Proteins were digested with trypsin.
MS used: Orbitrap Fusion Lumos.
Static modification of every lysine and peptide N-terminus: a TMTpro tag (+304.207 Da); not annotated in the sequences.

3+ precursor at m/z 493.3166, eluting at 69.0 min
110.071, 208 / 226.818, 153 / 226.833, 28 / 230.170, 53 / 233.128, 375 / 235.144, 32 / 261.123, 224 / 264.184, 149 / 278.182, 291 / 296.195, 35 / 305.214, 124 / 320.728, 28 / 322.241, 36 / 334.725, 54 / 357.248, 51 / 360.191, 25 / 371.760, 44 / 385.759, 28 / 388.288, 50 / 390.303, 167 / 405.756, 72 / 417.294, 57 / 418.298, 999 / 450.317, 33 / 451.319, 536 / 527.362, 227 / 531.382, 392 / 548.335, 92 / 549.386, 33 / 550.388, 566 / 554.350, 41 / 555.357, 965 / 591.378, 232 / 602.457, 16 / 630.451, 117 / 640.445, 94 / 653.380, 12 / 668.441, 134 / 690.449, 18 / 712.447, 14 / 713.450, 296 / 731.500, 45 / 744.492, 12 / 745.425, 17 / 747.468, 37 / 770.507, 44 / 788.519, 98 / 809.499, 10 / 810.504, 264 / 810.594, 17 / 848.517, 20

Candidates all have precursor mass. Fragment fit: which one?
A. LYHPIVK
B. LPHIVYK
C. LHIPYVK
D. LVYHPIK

Option C.

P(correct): 99%
Marked peaks:
imm H	110.071
int. PY-CO	233.128
int. PY	261.123
b2^2	278.182
cleaved tag	305.214
b3^2	334.725
int. PYV	360.191
a1	390.303
y4^2	405.756
b1	418.298
y1	451.319
a2	527.362
y2	550.388
b2	555.357
a3	640.445
b3	668.441
y3	713.450
y4	810.504